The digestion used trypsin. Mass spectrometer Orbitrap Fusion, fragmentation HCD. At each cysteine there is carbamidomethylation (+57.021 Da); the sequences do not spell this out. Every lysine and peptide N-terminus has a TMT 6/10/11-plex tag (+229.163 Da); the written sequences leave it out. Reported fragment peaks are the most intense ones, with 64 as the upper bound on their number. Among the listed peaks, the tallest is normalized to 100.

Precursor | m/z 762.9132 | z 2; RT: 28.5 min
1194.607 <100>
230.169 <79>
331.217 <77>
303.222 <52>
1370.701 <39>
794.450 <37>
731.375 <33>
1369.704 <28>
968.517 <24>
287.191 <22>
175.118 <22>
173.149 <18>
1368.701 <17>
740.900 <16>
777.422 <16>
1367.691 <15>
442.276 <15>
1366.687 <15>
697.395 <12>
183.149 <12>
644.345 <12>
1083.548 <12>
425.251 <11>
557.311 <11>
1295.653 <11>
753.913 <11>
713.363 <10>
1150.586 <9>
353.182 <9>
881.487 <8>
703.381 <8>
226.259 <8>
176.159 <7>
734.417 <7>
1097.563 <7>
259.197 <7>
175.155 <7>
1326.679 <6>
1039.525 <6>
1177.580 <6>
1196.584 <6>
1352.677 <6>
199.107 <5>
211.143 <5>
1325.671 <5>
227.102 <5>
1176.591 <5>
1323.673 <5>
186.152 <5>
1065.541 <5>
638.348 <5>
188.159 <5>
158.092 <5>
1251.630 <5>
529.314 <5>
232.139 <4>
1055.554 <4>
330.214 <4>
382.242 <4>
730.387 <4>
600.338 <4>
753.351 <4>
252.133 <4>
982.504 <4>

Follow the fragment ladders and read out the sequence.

Taking the precursor at m/z 762.9132 with its charge of 2+, we get a neutral mass of 1523.812 Da.

y series, read from the C-terminus, beginning at water plus a proton (19.018):
y1 175.118: +156.100 = R
y2 232.139: +57.021 = G
y4 442.276: +210.137 = a gap (could be L/I + P, in either order)
y6 600.338: +158.062 = a gap (could be A + S, or G + T, in either order)
y7 697.395: +97.057 = P
y8 794.450: +97.055 = P
y9 881.487: +87.037 = S
y10 968.517: +87.030 = S
y11 1097.563: +129.046 = E
y12 1194.607: +97.044 = P
From the final y ion to the whole peptide (MH+): 330.21 = T with the terminal +229.16

Series: b; read from: N-terminus; start: a proton (1.007):
b1 331.217: +330.210 = T with the terminal +229.16
b3 557.311: +226.094 = a gap (could be E + P, in either order)
b4 644.345: +87.034 = S
b5 731.375: +87.030 = S
b? 982.504: +251.129 = a gap, left open
b? 1083.548: +101.044 = T

Between the cleavages of b 982.504 and y 600.338, by the precursor mass: 57.02 = G

So far the sequence reads TPESSPPGT[gap 210.137]GR, with masses in place of the unread parts.

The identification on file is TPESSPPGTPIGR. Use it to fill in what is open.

- PI: calculated 210.137, observed 210.137
The peptide's calculated mass is 1523.815 Da.

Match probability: 99%
Identified fragments:
175.118: y1
232.139: y2
442.276: y4
600.338: y6
697.395: y7
794.450: y8
881.487: y9
968.517: y10
1097.563: y11
1194.607: y12
331.217: b1
557.311: b3
644.345: b4
731.375: b5
982.504: b8
1083.548: b9
158.092: y1-NH3
425.251: y4-NH3
777.422: y8-NH3
1176.591: y12-H2O
1177.580: y12-NH3
713.363: b5-H2O
1065.541: b9-H2O
303.222: a1
529.314: a3
703.381: a5
1055.554: a9
753.913: parent-H2O²⁺
183.149: internal PI-CO
199.107: internal TP
211.143: internal PI
227.102: internal PE
252.133: internal PPG
353.182: internal PPGT
230.169: intact tag